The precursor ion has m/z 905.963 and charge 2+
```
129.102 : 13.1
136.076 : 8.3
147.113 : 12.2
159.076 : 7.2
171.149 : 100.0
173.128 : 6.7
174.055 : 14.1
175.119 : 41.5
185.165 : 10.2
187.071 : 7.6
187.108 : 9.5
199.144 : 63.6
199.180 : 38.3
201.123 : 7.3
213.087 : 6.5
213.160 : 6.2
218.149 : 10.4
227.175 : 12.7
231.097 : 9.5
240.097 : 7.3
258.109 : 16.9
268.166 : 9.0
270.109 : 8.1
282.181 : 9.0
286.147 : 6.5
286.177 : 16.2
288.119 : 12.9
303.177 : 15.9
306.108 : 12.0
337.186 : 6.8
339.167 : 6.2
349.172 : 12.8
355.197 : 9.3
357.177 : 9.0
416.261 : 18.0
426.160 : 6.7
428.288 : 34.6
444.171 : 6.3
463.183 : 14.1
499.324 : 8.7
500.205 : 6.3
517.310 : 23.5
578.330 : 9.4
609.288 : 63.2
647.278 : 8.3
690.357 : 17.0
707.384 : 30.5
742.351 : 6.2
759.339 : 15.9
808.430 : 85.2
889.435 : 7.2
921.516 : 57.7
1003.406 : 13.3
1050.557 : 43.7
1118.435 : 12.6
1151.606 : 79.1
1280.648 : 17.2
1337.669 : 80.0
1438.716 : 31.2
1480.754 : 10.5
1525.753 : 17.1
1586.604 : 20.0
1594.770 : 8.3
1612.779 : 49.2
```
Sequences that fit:
#1 VVSSTGETEITW[+3.9949]TLQR, probability 90%
Mods: oxidation to kynurenine on W12 | Elemental formula: C77H127N21O29 | Calculated mass: 1809.9109 Da | Protein match: Uncharacterized protein LOC118273050 (LOC118273050, A0A9R0D9X1) | Residues: 87-102 | Taxon: Spodoptera frugiperda
Annotation: 175.12 y1 +R, 303.18 y2 +Q, 416.26 y3 +L, 517.31 y4 +T, 707.38 y5 +W[+3.9949], 808.43 y6 +T, 921.52 y7 +I, 1050.56 y8 +E, 1151.61 y9 +T, 1280.65 y10 +E, 1337.67 y11 +G, 1438.72 y12 +T, 1525.75 y13 +S, 1612.78 y14 +S, 199.14 b2 +VV, 286.18 b3 +S, 286.15 y2-NH3, 690.36 y5-NH3, 1594.77 y14-H2O, 268.17 b3-H2O, 355.20 b4-H2O, 171.15 a2, 159.08 int. TG, 187.07 int. GE, 187.11 int. VS, 213.09 int. ET-H2O, 231.10 int. ET, 270.11 int. TGE-H2O, 288.12 int. TGE

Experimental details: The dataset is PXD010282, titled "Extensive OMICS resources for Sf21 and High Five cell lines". Organisms in this study: Spodoptera frugiperda and Trichoplusia ni. Experimental condition: strain: Sf21; material: cells; extract: tryptic peptides, high pH reversed-phase prefractionated; method: MaxQuant Andromeda peak list, HCD FTMS. Proteins were digested with trypsin. The software merged each recognised isotope cluster into one peak at charge 1.